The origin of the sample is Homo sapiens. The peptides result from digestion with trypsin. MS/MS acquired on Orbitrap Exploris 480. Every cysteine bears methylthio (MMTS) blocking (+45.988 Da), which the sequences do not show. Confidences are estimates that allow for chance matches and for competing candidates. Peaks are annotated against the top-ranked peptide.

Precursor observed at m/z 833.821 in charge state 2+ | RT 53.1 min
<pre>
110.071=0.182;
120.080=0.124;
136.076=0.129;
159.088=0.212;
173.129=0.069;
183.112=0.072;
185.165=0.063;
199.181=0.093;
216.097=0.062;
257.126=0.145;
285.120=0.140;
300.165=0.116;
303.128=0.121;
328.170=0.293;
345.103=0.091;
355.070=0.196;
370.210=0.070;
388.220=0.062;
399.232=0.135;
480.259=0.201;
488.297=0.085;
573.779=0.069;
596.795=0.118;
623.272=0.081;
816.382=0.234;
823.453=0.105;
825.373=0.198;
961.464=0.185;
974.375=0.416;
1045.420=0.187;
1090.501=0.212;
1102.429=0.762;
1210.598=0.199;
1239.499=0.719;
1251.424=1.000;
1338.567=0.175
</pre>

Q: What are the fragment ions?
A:
y4: 480.259
y7 +TED: 825.373
y8 +C: 974.375
y9 +A: 1045.420
y10 +G: 1102.429
y11 +C: 1251.424
b3 +ASG: 216.097
b4 +S: 303.128
b4-H2O: 285.120
imm(F): 120.080

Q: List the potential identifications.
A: ASGSLCGACTEDGTFR
Probability correct: 99%
Could also be: none in contention
Likely also present: AAGGAVCEQPLGLECR (2+), giving b4 257.126, y8 961.464, y9 1090.501, y10 1239.499, y11 1338.567